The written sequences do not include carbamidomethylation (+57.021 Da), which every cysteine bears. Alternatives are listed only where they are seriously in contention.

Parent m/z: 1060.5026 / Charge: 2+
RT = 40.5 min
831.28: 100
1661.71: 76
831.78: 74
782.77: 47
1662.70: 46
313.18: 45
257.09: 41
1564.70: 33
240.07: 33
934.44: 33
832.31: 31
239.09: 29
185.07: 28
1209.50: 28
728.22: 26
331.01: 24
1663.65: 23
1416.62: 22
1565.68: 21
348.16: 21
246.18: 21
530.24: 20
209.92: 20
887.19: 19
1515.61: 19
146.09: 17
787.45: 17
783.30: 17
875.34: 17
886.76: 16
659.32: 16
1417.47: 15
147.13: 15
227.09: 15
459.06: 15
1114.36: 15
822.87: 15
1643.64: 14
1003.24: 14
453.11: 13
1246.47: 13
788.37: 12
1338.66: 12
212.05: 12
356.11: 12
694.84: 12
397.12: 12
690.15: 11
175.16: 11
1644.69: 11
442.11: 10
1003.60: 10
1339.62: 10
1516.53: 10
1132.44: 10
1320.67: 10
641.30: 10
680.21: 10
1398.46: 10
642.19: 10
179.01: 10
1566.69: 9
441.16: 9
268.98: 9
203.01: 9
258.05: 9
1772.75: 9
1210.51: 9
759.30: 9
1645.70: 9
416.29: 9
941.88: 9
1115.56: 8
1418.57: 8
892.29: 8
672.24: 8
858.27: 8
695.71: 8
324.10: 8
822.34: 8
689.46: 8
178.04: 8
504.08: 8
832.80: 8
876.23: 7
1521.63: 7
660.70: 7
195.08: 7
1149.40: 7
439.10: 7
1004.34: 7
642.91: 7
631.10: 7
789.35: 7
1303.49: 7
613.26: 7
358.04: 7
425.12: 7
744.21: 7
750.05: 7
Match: TTQQPPEECDFKENGLVK [confident, 99%]
Mods: only the fixed ones | Chemical formula: C90H142N24O33S | Mass error: +0.7 ppm | Explained intensity: 42% | Measured neutral mass: 2118.991 Da | Residues whose order the peaks leave open: P6-E7, C9-D10, G15-L16, V17-K18
Annotated peaks: 246.18 -> y2, 416.29 -> y4, 530.24 -> y5, 659.32 -> y6, 787.45 -> y7, 934.44 -> y8, 1209.50 -> y10, 1338.66 -> y11, 1564.70 -> y13, 782.77 -> y13++, 1661.71 -> y14, 831.28 -> y14++, 203.01 -> b2, 331.01 -> b3, 459.06 -> b4, 641.30 -> y6-H2O, 660.70 -> y11-H2O++, 822.34 -> y14-H2O++, 1772.75 -> y15-NH3, 185.07 -> b2-H2O, 313.18 -> b3-H2O, 441.16 -> b4-H2O, 442.11 -> b4-NH3, 175.16 -> a2, 1210.51 -> y10 isotope, 1339.62 -> y11 isotope, 1565.68 -> y13 isotope, 1662.70 -> y14 isotope

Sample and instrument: Enzyme: trypsin. Tandem mass spectra were obtained by HCD. Low-resolution MS/MS; allow 0.5 m/z on fragment masses.